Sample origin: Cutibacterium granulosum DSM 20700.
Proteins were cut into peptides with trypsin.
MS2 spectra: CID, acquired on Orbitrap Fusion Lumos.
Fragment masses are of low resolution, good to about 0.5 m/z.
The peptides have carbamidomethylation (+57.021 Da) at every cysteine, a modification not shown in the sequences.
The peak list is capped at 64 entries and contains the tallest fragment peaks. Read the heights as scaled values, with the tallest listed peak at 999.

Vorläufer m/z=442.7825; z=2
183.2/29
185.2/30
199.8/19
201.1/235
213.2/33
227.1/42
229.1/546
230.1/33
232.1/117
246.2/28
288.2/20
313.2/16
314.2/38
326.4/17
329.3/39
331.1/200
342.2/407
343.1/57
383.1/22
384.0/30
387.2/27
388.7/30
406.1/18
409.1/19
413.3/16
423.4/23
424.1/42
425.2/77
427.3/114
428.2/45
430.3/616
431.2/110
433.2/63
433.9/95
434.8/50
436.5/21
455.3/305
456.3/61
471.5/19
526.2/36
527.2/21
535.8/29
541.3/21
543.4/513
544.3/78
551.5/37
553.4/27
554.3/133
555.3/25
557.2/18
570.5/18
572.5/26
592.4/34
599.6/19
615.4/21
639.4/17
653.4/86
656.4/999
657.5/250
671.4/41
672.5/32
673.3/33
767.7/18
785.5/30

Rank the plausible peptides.
VELIVVGR (0.99)

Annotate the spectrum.
y6 656.4
y4 430.3
b2 229.1
y5 543.4
b3 342.2
b4 455.3
y6 M+1 657.5
a2 201.1
y3 331.1
b5 554.3
y2 232.1
a4 427.3
y4 M+1 431.2
prec-H2O²⁺ 433.9
b6 653.4
y5 M+1 544.3
b4 M+1 456.3
y7 785.5
b5 M+1 555.3

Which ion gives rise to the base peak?
The peak at m/z 656.4 is assigned to y6, which represents the last 6 residues (LIVVGR), charge 1+.

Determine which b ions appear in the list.
b2, b3, b4, b5 and b6.

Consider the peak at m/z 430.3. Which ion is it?
The m/z 430.3 peak is y4, meaning the last 4 residues (VVGR), charge 1+.

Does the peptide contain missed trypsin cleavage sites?
Missed sites: 0.